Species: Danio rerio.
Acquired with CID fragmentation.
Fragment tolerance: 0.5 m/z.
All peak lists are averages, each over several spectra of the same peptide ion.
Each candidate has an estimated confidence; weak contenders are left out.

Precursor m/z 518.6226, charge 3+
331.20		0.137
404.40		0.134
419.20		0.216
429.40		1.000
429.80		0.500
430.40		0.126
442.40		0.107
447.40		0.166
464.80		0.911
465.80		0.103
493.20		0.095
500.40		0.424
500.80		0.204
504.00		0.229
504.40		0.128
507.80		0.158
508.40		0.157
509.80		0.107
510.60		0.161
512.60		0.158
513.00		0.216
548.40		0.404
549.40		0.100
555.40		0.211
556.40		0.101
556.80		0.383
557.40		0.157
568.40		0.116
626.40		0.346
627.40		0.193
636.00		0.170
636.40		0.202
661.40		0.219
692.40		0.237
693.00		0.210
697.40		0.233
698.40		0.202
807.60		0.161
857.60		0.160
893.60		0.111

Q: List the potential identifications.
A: GLISALAAPVLEEDR (very high, 99%)

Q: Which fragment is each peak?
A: {"y3": 419.20, "y4": 548.40, "y5": 661.40, "y5^2+": 331.20, "y7": 857.60, "y7^2+": 429.40, "y8^2+": 464.80, "y9^2+": 500.40, "y10^2+": 556.80, "y12^2+": 636.00, "y13^2+": 692.40, "b5": 442.40, "b6": 555.40, "b7": 626.40, "b8": 697.40, "b10": 893.60, "b10^2+": 447.40, "b11^2+": 504.00, "b12^2+": 568.40, "precursor-H2O^3+": 513.00, "y4 iso1": 549.40, "b6 iso1": 556.40}

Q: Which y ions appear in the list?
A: y3, y4, y5, y7, y8, y9, y10, y12 and y13.

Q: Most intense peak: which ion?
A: mz=429.40; ion=y7^2+; description=the last 7 residues (PVLEEDR), charge 2+

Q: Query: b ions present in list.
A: b5, b6, b7, b8, b10, b11 and b12.

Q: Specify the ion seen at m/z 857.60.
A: The ion y7 gives the peak at m/z 857.60; it corresponds to the last 7 residues (PVLEEDR), charge 1+.